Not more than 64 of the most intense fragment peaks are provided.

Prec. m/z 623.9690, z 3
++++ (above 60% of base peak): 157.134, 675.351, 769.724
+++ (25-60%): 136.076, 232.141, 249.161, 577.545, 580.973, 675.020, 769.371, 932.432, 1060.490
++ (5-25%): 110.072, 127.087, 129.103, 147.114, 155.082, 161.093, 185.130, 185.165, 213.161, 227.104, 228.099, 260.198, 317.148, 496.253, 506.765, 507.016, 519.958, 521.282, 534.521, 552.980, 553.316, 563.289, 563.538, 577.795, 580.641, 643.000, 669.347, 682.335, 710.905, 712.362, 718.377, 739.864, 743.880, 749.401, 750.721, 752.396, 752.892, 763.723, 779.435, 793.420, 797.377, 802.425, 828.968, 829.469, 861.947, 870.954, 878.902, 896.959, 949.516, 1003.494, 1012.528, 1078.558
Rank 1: LYDGEDVEGFNQKDLK (90%)
Molecular formula: C82H124N20O30
Cleavages seen: 7 of 15
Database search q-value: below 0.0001
Protein match: PrkA serine protein kinase C-terminal domain (DEACI_1900, A0A8S0XBH5)
Residues: 380-395
Taxon: Acididesulfobacillus acetoxydans
Peak identities: 129.10 -> y1-18, 136.08 -> immonium Y, 147.11 -> y1, 249.16 -> a2, 260.20 -> y2, 739.86 -> y13(2+), 797.38 -> y14(2+), 878.90 -> y15(2+), 949.52 -> y8, 1078.56 -> y9
Probably mixed in: TSGAYSWGTYR (2+), giving 317.15 -> b4, 496.25 -> y4, 682.34 -> y5, 769.37 -> y6, 932.43 -> y7, 1060.49 -> y9

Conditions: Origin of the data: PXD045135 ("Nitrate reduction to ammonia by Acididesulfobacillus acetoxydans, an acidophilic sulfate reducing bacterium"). The sample comes from Acididesulfobacillus acetoxydans. Sample details: strain: DSM 29876; material: cells; medium: anoxic basal medium with glycerol and yeast extract; time: mid-exponential phase; treatment: nitrate as electron acceptor (20 mM nitrate). Peptides were produced with trypsin as the protease. Peptides were fragmented with HCD and the spectra were recorded on Orbitrap Exploris 480.